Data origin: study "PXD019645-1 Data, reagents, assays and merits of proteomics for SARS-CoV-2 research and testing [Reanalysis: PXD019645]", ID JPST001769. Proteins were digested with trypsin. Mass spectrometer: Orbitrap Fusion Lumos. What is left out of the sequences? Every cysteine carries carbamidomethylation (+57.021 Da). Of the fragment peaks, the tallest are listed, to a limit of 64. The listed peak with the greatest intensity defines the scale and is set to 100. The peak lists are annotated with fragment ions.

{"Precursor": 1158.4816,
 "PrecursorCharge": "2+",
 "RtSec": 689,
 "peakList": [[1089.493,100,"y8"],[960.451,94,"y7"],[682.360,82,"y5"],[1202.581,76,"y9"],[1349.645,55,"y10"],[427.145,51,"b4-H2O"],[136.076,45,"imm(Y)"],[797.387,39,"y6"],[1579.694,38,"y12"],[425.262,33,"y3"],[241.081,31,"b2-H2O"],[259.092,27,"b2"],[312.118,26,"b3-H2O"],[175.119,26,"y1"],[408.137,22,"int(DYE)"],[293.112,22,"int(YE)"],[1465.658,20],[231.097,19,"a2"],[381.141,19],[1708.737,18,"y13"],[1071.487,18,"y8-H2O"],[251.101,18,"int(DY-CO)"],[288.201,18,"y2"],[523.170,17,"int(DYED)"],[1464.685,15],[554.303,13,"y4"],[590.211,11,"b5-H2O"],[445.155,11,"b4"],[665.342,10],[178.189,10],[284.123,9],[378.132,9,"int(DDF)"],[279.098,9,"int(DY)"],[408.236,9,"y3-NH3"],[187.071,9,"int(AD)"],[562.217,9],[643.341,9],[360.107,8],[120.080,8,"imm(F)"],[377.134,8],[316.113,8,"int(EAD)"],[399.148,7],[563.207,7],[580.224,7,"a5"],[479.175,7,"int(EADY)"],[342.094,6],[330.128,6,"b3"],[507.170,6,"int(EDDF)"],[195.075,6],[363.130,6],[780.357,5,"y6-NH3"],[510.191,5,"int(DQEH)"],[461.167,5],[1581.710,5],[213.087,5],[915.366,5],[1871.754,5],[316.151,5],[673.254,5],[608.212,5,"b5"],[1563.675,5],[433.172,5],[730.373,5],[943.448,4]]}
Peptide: EEADYEDDFLEYDQEHIR (secure, 99%)
Modified residues: none
Precursor error: -0.7 ppm
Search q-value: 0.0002
Observed mass: 2314.949 Da